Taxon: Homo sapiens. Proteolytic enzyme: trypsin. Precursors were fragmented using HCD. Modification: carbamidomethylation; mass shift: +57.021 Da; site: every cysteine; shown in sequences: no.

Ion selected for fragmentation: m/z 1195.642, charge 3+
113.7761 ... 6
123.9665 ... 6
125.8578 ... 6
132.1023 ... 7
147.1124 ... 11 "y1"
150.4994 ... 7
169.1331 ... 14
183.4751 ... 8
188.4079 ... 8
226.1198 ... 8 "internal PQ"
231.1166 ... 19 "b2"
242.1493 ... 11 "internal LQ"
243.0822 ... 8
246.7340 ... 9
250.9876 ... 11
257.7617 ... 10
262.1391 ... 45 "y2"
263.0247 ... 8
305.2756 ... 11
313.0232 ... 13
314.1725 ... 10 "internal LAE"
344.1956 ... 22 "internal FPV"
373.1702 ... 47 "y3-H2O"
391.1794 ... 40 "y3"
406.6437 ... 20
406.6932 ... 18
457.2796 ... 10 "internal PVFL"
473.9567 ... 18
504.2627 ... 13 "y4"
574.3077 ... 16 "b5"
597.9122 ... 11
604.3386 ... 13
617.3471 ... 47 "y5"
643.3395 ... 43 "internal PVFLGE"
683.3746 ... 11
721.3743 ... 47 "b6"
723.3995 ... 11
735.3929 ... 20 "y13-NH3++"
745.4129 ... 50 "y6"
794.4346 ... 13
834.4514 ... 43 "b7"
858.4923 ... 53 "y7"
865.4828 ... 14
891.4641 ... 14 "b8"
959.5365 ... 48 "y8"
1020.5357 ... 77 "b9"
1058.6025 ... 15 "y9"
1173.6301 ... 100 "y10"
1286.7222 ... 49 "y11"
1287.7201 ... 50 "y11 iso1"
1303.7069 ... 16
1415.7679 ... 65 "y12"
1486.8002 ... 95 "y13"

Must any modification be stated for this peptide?
None.

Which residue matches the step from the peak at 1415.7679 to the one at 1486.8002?
The step is 71.0323; alanine (A) has residue mass 71.0371 and matches it.

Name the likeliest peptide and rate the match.
VMFPVFLGEPVSPQTLAATLAELDVTLQLLEDK
Chance of being right: 99%

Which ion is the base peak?
Ion: y10. m/z: 1173.6301. Corresponds to the last 10 residues (DVTLQLLEDK), charge 1+.